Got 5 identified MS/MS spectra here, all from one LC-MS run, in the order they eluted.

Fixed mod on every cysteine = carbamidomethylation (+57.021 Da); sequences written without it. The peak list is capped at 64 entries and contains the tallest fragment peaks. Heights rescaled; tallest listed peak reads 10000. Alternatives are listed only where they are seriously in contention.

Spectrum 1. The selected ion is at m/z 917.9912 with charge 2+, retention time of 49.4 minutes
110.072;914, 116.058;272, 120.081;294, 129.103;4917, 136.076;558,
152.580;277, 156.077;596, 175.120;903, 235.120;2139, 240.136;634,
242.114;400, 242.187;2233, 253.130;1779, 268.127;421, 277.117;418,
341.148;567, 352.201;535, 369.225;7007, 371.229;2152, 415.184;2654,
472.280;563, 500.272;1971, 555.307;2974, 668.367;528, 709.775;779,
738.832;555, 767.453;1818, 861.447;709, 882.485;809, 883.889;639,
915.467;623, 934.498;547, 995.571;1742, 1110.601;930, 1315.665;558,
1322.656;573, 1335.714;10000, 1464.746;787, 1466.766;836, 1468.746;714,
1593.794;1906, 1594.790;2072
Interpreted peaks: [(175.120, "y1"), (369.225, "y3"), (555.307, "y4"), (767.453, "y6"), (882.485, "y7"), (995.571, "y8"), (1110.601, "y9"), (1335.714, "y11"), (668.367, "y11 2+"), (1464.746, "y12"), (1593.794, "y13"), (861.447, "y14 2+"), (242.187, "b2"), (371.229, "b3"), (500.272, "b4"), (1466.766, "b12"), (352.201, "y3-NH3"), (472.280, "a4"), (341.148, "PQD internal"), (1594.790, "y13 isotope")]
Candidate: LKEEPQDLDLVWPPR
Probability: 99%

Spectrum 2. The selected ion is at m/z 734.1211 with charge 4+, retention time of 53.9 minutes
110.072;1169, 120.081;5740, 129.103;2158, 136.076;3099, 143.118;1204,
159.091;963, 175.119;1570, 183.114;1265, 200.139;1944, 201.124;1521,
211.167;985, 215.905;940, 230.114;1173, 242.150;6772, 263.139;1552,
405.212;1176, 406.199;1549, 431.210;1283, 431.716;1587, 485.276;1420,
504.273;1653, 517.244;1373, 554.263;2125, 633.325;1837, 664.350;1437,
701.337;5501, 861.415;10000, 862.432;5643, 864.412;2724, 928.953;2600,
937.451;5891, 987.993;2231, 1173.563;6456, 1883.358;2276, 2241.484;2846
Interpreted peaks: [(175.119, "y1"), (504.273, "y4"), (633.325, "y5"), (861.415, "y7"), (431.210, "y7 2+"), (1173.563, "y10"), (937.451, "y16 2+"), (242.150, "b2"), (183.114, "TV-H2O internal"), (201.124, "TV internal"), (263.139, "YV internal"), (406.199, "LEY internal"), (120.081, "imm F"), (136.076, "imm Y"), (431.716, "y7 2+ isotope")]
Candidate: LQLEYVDVVFANRPDPNTPMEETVR picked at isotope +1
Probability: 90%

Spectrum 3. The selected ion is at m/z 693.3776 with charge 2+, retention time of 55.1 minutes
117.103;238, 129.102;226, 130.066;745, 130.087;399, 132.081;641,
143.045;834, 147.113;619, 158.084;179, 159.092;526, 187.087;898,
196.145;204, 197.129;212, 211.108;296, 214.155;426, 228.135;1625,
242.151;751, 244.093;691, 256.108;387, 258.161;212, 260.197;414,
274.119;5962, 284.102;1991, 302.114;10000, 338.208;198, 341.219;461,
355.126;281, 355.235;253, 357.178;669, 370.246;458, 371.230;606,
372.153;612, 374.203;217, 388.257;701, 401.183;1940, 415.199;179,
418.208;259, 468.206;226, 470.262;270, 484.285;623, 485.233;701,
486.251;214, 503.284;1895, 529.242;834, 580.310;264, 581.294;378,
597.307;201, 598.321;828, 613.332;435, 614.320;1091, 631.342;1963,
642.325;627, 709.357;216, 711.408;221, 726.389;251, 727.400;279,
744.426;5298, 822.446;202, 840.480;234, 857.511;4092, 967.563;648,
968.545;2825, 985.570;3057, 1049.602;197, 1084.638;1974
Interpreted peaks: [(147.113, "y1"), (260.197, "y2"), (388.257, "y3"), (503.284, "y4"), (631.342, "y5"), (744.426, "y6"), (857.511, "y7"), (985.570, "y8"), (1084.638, "y9"), (302.114, "b2"), (401.183, "b3"), (529.242, "b4"), (642.325, "b5"), (129.102, "y1-H2O"), (130.087, "y1-NH3"), (370.246, "y3-H2O"), (371.230, "y3-NH3"), (613.332, "y5-H2O"), (614.320, "y5-NH3"), (727.400, "y6-NH3"), (840.480, "y7-NH3"), (967.563, "y8-H2O"), (968.545, "y8-NH3"), (484.285, "y8-H2O 2+"), (284.102, "b2-H2O"), (274.119, "a2"), (214.155, "QI-CO internal"), (228.135, "VQ internal"), (242.151, "QI internal"), (244.093, "QD internal"), (341.219, "VQI internal"), (355.235, "QIL internal"), (357.178, "LQD internal"), (372.153, "QDQ internal"), (470.262, "ILQD internal"), (159.092, "imm W")]
Candidate: DWVQILQDQIK
Probability: 99%

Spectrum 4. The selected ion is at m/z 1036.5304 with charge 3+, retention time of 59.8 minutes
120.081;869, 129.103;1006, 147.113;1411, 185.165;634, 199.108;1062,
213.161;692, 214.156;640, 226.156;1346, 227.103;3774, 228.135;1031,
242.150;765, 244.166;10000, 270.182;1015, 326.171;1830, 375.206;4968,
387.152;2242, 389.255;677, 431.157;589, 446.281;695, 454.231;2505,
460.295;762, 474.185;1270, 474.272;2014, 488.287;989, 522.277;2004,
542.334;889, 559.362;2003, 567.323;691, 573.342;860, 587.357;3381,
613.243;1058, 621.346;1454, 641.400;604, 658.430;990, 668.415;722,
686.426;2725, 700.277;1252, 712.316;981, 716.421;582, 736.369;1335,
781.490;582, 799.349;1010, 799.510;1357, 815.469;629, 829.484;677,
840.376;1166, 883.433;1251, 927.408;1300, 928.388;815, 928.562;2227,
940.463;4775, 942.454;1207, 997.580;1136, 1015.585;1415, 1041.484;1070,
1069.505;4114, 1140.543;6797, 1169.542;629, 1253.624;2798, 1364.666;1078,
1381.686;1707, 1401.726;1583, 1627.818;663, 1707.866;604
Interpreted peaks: [(147.113, "y1"), (244.166, "y2"), (375.206, "y3"), (522.277, "y4"), (621.346, "y5"), (736.369, "y6"), (883.433, "y7"), (940.463, "y8"), (1069.505, "y9"), (1140.543, "y10"), (1253.624, "y11"), (1381.686, "y12"), (213.161, "b2"), (270.182, "b3"), (474.272, "b5"), (587.357, "b6"), (686.426, "b7"), (799.510, "b8"), (1015.585, "b10"), (1401.726, "b14"), (1627.818, "b16"), (129.103, "y1-H2O"), (226.156, "y2-H2O"), (1364.666, "y12-NH3"), (668.415, "b7-H2O"), (997.580, "b10-H2O"), (185.165, "a2"), (446.281, "a5"), (559.362, "a6"), (658.430, "a7"), (199.108, "PE-CO internal"), (214.156, "QL-CO internal"), (227.103, "PE internal"), (228.135, "VQ internal"), (242.150, "QL internal"), (326.171, "PEV internal"), (387.152, "PSSD internal"), (454.231, "PEVQ internal"), (120.081, "imm F")]
Candidate: VLGFGIVLESPSSDPEVQLAEGFDVFMPK
Probability: 99%

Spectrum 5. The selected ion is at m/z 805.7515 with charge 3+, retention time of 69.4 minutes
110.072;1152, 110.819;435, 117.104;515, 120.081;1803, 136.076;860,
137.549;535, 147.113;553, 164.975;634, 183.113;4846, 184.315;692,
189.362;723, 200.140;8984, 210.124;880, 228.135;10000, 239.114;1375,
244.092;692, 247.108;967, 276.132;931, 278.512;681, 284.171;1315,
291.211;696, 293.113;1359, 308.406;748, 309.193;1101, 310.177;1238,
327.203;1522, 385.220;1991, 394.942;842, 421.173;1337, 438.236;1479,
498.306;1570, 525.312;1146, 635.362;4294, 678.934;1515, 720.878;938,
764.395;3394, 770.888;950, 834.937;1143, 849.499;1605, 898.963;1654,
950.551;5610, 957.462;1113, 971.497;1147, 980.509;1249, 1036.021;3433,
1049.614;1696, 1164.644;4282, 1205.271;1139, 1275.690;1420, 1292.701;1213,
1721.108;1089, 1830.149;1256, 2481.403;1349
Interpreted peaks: [(147.113, "y1"), (284.171, "y2"), (385.220, "y3"), (498.306, "y4"), (635.362, "y5"), (849.499, "y7"), (950.551, "y8"), (1049.614, "y9"), (525.312, "y9 2+"), (1164.644, "y10"), (1292.701, "y11"), (898.963, "y15 2+"), (980.509, "y16 2+"), (228.135, "b2"), (327.203, "b3"), (971.497, "y16-H2O 2+"), (1036.021, "y17-NH3 2+"), (210.124, "b2-H2O"), (309.193, "b3-H2O"), (310.177, "b3-NH3"), (438.236, "b4-NH3"), (957.462, "b8-H2O"), (200.140, "a2"), (239.114, "TH internal"), (244.092, "QD internal"), (293.113, "YE internal"), (421.173, "QYE internal"), (110.072, "imm H"), (120.081, "imm F"), (136.076, "imm Y")]
Candidate: QVVQYEIDFQDVTTLHITHK picked at isotope +1
Probability: 90%

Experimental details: organism=Homo sapiens. For digestion, trypsin was used. Note that fragmentation was by HCD.